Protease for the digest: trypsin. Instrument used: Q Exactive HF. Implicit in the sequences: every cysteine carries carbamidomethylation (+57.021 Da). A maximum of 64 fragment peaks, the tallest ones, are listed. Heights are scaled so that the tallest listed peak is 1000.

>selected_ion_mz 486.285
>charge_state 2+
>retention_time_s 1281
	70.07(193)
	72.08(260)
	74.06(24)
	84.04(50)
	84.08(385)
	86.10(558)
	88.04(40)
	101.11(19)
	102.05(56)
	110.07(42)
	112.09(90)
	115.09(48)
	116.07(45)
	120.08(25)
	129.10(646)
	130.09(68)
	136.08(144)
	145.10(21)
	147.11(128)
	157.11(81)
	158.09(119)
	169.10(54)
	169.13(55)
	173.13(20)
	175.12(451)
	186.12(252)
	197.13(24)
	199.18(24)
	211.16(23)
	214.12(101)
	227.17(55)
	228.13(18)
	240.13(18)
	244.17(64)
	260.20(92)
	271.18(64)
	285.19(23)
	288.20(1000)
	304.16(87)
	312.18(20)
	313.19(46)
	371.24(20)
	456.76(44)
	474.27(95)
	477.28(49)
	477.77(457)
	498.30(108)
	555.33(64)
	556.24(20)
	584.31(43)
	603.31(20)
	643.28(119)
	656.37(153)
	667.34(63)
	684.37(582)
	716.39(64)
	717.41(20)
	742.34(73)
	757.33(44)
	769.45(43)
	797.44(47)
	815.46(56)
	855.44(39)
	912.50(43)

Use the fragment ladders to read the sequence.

Converting the precursor at m/z 486.285 (2+) to neutral mass gives 970.555 Da.

In the y series, reading runs from the C-terminus and begins at water plus a proton (19.018):
y1 175.12: +156.10 = R
y2 288.20: +113.08 = L/I
y ion 474.27: +186.07 = a gap that may be W, or A + D, or E + G (this step gives no order)
y ion 603.31: +129.04 = E
y ion 716.39: +113.08 = L/I
y ion 815.46: +99.07 = V
Interval from the last y ion to the full peptide (MH+): 156.10 = R

Starting from a proton (1.007), the b series reads from the N-terminus:
b ion 498.30: +497.29 = a stretch of undetermined residues
b ion 555.33: +57.03 = G
b ion 684.37: +129.04 = E
b ion 797.44: +113.07 = L/I
MH+ less water exceeds the last b ion by 156.11, corresponding to R

Matched to RVLEGEIR, 970.556 Da calc. The steps do not tell L from I, so the letters chosen there are not shown by the ladders.

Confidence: 0.99
Marked peaks:
  175.12 y_1
  288.20 y_2
  474.27 y_4
  603.31 y_5
  716.39 y_6
  815.46 y_7
  498.30 b_4
  555.33 b_5
  684.37 b_6
  797.44 b_7
  157.11 y_1-H2O
  158.09 y_1-NH3
  271.18 y_2-NH3
  667.34 b_6-NH3
  656.37 a_6
  769.45 a_7
  477.28 precursor-H2O++
  477.77 precursor-NH3++
  72.08 imm V
  84.04 imm E-H2O
  86.10 imm L/I
  102.05 imm E
  112.09 imm R-NH3